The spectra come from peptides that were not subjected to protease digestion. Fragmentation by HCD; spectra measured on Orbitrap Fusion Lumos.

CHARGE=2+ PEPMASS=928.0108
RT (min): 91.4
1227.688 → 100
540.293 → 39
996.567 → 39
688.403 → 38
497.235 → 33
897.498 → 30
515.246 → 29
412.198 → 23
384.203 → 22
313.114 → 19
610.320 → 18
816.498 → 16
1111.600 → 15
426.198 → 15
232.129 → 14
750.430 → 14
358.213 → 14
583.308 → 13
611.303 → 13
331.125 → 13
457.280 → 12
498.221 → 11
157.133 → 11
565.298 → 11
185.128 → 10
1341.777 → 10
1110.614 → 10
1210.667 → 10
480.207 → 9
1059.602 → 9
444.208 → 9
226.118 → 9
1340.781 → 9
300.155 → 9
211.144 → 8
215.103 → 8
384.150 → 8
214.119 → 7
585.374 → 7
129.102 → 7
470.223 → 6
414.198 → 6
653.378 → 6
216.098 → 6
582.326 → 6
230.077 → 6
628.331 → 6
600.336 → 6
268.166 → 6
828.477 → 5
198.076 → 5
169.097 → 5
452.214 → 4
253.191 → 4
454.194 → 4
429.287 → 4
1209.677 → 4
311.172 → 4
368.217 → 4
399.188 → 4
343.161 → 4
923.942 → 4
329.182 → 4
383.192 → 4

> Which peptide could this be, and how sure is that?
ALDNTLPAGWKPLFVNV
Assignment confidence: high, 99%

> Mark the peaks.
157.133 [a2], 169.097 [internal PA], 185.128 [b2], 211.144 [internal LP], 214.119 [y2-H2O], 215.103 [y2-NH3], 216.098 [internal NT], 226.118 [internal PAG], 230.077 [internal DN], 232.129 [y2], 300.155 [b3], 311.172 [internal NTL-H2O], 313.114 [internal DNT-H2O], 329.182 [internal NTL], 331.125 [internal DNT], 343.161 [internal LDN], 358.213 [internal PLF], 412.198 [internal PAGW], 414.198 [b4], 444.208 [internal LDNT], 457.280 [internal PLFV], 497.235 [b5-H2O], 498.221 [b5-NH3], 515.246 [b5], 540.293 [internal PAGWK], 600.336 [a6], 610.320 [b6-H2O], 611.303 [b6-NH3], 628.331 [b6], 688.403 [y6], 816.498 [y7], 1059.602 [y9], 1210.667 [y11-NH3], 1227.688 [y11], 1340.781 [y12], 1341.777 [y12 M+1]

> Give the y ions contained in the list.
y2, y6, y7, y9, y11 and y12.

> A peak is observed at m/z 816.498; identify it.
At m/z 816.498: y7, corresponding to the last 7 residues (KPLFVNV), charge 1+.

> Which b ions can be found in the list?
b2, b3, b4, b5 and b6.

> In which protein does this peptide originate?
Carbamoyl-phosphate synthase [ammonia], mitochondrial (CPS1, P31327), residues 340 to 356.